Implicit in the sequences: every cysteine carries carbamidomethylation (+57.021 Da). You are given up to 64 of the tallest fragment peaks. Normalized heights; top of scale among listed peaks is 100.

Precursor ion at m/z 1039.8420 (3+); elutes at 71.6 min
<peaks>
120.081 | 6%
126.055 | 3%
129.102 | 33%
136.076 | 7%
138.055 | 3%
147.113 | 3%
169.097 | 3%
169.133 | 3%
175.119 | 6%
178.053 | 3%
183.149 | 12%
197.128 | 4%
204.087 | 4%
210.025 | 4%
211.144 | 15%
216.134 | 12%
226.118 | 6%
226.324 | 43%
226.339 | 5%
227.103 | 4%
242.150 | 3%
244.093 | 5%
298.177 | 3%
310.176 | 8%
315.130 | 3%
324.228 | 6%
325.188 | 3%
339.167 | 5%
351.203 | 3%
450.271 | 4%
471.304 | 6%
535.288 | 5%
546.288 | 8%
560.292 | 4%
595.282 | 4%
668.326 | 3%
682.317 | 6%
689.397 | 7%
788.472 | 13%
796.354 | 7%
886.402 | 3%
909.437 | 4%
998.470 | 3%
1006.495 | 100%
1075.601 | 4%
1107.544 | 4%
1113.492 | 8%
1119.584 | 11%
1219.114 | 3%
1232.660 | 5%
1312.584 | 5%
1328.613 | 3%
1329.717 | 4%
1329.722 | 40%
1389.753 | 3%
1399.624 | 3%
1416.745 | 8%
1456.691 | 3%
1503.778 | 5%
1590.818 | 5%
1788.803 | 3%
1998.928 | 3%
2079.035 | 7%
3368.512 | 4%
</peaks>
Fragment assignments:
120.081  imm F
175.119  y1
216.134  b2
298.177  internal SPL
315.130  internal ADQ
324.228  internal PLL
325.188  internal PLN
339.167  internal PPGS
535.288  internal PPGSPV
560.292  y10^2+
595.282  y5
682.317  y6
796.354  y7
886.402  b19-17^2+
909.437  y8
1006.495  y9
1119.584  y10
1232.660  y11
1328.613  b14
1329.717  y12
1416.745  y13
1503.778  y14
1590.818  y15
1788.803  b19
1998.928  b21
Top candidate: SKPPGSPVSSMSADQASSSPLLPLNSGEFSR, probability 99%
Molecular formula: C132H213N37O48S
Theoretical neutral mass: 3116.5084 Da
Precursor mass error: -1.4 ppm
Share of listed intensity explained: 43%
Bonds covered: 14 of 30
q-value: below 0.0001
Protein's organism: Rattus norvegicus
Order not shown by the fragments: S1-K2, P3-D14, Q15-A16, G27-S30

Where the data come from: The analysed material came from Rattus norvegicus. The sample: strain: Brown Norway; material: visual cortex; treatment: orchiectomy. Proteins were subjected to digestion with trypsin. Measurements were performed with Orbitrap Exploris 480 as the instrument.